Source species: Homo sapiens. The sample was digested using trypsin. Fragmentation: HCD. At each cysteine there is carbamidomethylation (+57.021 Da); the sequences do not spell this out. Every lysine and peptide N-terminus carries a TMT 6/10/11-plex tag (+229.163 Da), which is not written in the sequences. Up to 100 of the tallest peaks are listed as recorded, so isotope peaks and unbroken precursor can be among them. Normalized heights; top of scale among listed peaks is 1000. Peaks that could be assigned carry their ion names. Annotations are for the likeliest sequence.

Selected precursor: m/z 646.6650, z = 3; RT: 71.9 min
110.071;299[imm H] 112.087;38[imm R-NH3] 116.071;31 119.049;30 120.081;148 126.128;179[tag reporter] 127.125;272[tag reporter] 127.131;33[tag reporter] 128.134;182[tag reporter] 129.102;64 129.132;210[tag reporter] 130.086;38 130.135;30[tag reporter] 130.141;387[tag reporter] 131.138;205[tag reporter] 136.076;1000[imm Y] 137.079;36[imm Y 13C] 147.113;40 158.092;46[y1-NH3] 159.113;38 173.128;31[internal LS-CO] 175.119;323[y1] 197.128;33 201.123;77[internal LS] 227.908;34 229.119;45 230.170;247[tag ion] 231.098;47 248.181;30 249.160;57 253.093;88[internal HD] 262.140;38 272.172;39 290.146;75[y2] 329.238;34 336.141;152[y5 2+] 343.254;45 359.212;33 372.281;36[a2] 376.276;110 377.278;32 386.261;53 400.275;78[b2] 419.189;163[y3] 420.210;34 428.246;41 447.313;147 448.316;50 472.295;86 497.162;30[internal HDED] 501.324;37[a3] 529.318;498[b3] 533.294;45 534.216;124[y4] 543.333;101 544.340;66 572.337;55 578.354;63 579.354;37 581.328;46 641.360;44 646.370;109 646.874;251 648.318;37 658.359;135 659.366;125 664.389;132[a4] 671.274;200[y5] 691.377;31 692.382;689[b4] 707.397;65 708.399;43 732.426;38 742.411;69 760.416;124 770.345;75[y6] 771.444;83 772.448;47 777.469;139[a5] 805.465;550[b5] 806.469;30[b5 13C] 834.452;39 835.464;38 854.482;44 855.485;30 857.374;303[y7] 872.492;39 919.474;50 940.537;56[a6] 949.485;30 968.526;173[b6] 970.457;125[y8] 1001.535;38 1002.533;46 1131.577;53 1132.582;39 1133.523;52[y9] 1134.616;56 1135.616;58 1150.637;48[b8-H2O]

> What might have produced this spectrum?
{"GLEYLYLSVHDEDR": 0.99}

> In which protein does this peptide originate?
Cytoplasmic dynein 1 light intermediate chain 2 (DYNC1LI2, O43237), residues 85 to 98.